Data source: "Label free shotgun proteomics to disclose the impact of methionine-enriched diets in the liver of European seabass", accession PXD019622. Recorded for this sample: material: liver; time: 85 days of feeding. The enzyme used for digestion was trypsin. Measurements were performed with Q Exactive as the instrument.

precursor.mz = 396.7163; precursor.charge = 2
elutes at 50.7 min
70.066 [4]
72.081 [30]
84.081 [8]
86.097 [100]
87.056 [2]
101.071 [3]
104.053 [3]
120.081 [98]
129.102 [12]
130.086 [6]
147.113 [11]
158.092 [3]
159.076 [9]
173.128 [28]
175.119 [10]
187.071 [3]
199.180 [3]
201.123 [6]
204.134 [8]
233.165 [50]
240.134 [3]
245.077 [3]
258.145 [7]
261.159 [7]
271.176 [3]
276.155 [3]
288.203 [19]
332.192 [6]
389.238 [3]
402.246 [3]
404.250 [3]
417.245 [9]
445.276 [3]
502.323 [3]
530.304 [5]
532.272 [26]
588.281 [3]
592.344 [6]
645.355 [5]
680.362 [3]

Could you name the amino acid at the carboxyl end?
K, lysine.

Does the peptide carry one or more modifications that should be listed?
No, there is none to report.

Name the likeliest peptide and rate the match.
1. FLSSPNK (95%)

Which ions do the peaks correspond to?
immonium L/I: 86.10
immonium F: 120.08
a(2): 233.17
internal LS-CO: 173.13
b(5): 532.27
y(1)-H2O: 129.10
y(1): 147.11
immonium K-NH3: 84.08
b(2): 261.16
internal LS: 201.12
y(1)-NH3: 130.09
y(6): 645.36
immonium P: 70.07
immonium N: 87.06

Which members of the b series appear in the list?
b2 and b5.

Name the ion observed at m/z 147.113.
The peak at m/z 147.113 is y(1): the last residue (K), charge 1+.